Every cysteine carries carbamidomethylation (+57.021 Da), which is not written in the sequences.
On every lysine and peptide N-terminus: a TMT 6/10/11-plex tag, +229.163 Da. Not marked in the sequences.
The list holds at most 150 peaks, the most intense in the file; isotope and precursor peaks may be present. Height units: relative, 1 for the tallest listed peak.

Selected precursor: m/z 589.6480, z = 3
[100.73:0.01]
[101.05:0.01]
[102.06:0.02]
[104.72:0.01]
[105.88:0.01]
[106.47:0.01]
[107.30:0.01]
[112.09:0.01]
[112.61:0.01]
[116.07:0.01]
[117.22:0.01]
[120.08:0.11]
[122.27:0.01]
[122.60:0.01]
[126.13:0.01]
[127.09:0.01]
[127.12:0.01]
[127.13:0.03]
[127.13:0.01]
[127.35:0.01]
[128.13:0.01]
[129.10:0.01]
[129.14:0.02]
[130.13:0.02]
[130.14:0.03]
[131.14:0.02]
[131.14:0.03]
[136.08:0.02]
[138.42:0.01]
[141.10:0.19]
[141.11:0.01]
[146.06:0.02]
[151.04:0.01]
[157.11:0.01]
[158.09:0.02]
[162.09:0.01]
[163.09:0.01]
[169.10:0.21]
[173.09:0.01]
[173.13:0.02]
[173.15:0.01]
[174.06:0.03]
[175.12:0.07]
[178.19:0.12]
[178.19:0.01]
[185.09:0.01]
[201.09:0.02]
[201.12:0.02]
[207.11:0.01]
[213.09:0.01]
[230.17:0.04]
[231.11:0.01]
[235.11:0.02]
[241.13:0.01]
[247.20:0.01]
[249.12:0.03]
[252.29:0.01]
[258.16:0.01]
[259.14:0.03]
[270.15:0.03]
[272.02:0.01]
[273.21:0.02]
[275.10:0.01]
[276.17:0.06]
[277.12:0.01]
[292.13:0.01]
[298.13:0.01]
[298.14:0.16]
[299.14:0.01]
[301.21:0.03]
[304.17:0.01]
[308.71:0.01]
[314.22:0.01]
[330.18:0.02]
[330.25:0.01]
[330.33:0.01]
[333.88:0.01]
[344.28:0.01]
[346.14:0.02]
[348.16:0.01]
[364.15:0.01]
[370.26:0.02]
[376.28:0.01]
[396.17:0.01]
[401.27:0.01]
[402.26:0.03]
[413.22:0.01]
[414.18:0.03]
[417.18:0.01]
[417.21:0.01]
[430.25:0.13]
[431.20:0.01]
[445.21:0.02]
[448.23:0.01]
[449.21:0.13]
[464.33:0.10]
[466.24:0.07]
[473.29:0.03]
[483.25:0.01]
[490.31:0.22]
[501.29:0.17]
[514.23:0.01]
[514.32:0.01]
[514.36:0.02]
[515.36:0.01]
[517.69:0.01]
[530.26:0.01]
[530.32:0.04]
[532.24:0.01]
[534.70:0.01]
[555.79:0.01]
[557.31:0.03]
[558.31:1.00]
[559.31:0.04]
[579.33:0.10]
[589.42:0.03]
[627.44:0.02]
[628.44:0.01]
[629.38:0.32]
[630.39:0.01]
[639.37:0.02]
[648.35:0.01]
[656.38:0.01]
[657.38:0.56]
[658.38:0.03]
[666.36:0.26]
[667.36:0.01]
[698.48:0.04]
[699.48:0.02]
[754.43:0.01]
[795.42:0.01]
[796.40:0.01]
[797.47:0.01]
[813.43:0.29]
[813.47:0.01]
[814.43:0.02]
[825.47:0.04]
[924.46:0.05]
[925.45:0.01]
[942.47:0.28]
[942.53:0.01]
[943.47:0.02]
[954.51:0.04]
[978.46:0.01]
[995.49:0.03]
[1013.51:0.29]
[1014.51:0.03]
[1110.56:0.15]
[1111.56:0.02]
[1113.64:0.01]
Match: AEAGVPAEFSIW(kyn)TR
How sure: strong
Competing matches: none in contention
Mods: oxidation to kynurenine on W12; Calculated mass: 1765.9202 Da; Error: +1.1 ppm; Bonds covered: 13 of 13; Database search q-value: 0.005; Protein: Filamin-A (FLNA, P21333); Residues the ladder does not order: none
Peak labels: 558.31 b4 | 657.38 b5 | 629.38 a5 | 1013.51 y8 | 813.43 y6 | 942.47 y7 | 666.36 y5 | 169.10 internal PA | 141.10 internal PA-CO | 501.29 b3 | 298.14 internal PAE | 1110.56 y9 | 430.25 b2 | 449.21 y3-NH3 | 120.08 F immonium | 579.33 y4 | 466.24 y3 | 175.12 y1 | 276.17 y2 | 924.46 y7-H2O | 825.47 b7 | 530.32 a4 | 954.51 b8 | 230.17 tag ion | 559.31 b4 iso1 | 301.21 b1 | 473.29 a3 | 1014.51 y8 iso1 | 131.14 tag reporter | 130.14 tag reporter | 402.26 a2 | 127.13 tag reporter | 259.14 y2-NH3 | 995.49 y8-H2O | 658.38 b5 iso1 | 249.12 internal EF-CO | 814.43 y6 iso1 | 201.09 internal EA | 201.12 internal SI | 235.11 internal FS | 445.21 internal PAEF | 1111.56 y9 iso1 | 158.09 y1-NH3 | 273.21 a1 | 131.14 tag reporter | 173.13 internal SI-CO | 130.13 tag reporter | 346.14 internal EFS-H2O | 129.14 tag reporter | 639.37 b5-H2O | 102.06 E immonium | 943.47 y7 iso1 | 126.13 tag reporter | 304.17 internal IW(kyn) | 277.12 internal EF | 667.36 y5 iso1 | 630.39 a5 iso1 | 292.13 internal W(kyn)T | 127.12 tag reporter | 364.15 internal EFS | 348.16 internal AEF | 795.42 y6-H2O | 532.24 internal PAEFS | 555.79 y9^2+ | 648.35 y5-H2O | 157.11 y1-H2O | 173.09 internal EA-CO | 448.23 y3-H2O | 754.43 b6 | 258.16 y2-H2O | 128.13 tag reporter | 796.40 y6-NH3 | 299.14 internal PAE iso1 | 797.47 a7 | 207.11 internal FS-CO | 112.09 R-NH3 immonium | 127.13 tag reporter

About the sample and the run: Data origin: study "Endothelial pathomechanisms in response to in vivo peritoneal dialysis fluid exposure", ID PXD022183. Organism: Homo sapiens. Digestion of the proteins employed trypsin. Instrument: Q Exactive, HCD.